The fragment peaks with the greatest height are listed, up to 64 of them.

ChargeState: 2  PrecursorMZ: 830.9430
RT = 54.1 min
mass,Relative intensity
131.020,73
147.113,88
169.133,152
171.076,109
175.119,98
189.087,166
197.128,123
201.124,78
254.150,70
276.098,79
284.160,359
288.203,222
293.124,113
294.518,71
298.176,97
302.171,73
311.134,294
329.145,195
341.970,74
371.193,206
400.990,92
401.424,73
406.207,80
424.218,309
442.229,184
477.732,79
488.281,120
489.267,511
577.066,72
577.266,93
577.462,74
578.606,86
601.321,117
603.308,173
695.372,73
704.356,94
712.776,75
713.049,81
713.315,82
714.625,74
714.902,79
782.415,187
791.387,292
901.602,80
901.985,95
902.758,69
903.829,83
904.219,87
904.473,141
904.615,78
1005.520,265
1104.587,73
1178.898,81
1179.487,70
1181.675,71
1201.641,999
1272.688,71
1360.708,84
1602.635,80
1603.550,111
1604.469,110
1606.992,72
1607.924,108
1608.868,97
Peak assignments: y1+ (147.113) | y5+ (489.267) | y7+ (704.356) | y8+ (791.387) | y9+ (904.473) | y10+ (1005.520) | y11+ (1104.587) | y12+ (1201.641) | y12++ (601.321) | y13+ (1272.688) | b2+ (189.087) | b3+ (302.171) | y2-NH3+ (201.124) | b2-H2O+ (171.076) | b3-H2O+ (284.160) | b4-H2O+ (371.193) | b5-H2O+ (442.229) | internal PV-CO (169.133) | internal PV (197.128) | internal PVT (298.176)
Possible identities:
1) STLSAPVTLSSQPSSAK	0.99
Formula: C70H121N19O27
Calculated monoisotopic mass: 1659.8679 Da
Precursor mass error: +2.1 ppm
Bonds covered: 11 of 16
Protein match: uridine/cytidine kinase (A0A0F7SQ17)
Location: 319-335
Measured neutral mass: 1659.871 Da

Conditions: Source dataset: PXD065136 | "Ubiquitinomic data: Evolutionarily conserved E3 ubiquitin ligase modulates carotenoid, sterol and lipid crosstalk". The sample originates from Phaffia rhodozyma. The sample: strain: CBS 6938; material: cells; time: 12 h culture; extract: K-ε-GG ubiquitin remnant peptide enrichment. Peptides were generated by digestion with trypsin. MS instrument: Q Exactive HF-X | fragmentation: HCD.